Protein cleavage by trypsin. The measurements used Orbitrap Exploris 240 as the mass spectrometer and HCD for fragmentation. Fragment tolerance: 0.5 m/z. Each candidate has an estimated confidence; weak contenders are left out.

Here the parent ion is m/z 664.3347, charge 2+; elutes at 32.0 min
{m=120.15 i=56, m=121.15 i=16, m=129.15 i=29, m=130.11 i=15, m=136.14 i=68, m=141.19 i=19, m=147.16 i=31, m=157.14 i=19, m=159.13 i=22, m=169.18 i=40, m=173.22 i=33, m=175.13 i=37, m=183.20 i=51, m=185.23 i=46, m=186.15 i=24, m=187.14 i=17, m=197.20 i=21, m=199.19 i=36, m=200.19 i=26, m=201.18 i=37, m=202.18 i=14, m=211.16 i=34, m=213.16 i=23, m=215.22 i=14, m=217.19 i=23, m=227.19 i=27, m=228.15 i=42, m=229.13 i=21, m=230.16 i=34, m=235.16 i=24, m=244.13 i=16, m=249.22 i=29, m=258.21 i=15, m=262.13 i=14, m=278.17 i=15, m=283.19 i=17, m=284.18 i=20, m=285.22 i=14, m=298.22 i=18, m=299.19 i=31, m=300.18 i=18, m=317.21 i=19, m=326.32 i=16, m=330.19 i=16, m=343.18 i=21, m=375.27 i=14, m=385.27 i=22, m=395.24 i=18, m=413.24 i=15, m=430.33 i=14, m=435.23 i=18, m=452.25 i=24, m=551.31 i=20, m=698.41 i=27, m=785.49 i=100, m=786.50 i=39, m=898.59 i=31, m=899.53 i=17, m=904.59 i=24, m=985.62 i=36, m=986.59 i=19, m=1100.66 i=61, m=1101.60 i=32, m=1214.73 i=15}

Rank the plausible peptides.
1. LNDSLSFVNYR (prob. 0.99)

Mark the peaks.
120.15 = imm. F, 136.14 = imm. Y, 157.14 = y1-H2O+, 175.13 = y1+, 211.16 = b2-NH3+, 228.15 = b2+, 326.32 = b3-NH3+, 343.18 = b3+, 413.24 = b4-NH3+, 430.33 = b4+, 435.23 = y3-NH3+, 452.25 = y3+, 551.31 = y4+, 698.41 = y5+, 785.49 = y6+, 786.50 = y6+ 13C, 898.59 = y7+, 899.53 = y7+ 13C, 985.62 = y8+, 986.59 = y8+ 13C, 1100.66 = y9+, 1101.60 = y9+ 13C, 1214.73 = y10+